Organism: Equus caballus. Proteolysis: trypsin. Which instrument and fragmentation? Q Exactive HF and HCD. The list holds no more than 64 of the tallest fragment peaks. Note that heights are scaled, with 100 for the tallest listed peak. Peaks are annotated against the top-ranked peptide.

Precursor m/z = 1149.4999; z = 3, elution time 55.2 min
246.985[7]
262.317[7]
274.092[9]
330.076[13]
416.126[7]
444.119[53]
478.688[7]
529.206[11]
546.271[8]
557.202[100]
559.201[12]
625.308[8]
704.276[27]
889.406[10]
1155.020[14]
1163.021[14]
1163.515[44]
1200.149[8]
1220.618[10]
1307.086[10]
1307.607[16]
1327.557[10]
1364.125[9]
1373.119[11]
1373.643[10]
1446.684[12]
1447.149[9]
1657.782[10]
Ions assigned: 330.076 -> b3+, 416.126 -> a4+, 444.119 -> b4+, 529.206 -> a5+, 546.271 -> y4+, 557.202 -> b5+, 704.276 -> b6+, 889.406 -> y7+, 1163.021 -> y19++
Candidates, best first:
1) C[+39.9949]GENLFMSSIPNSWSDAIQNWHDEVHDFK (tentative)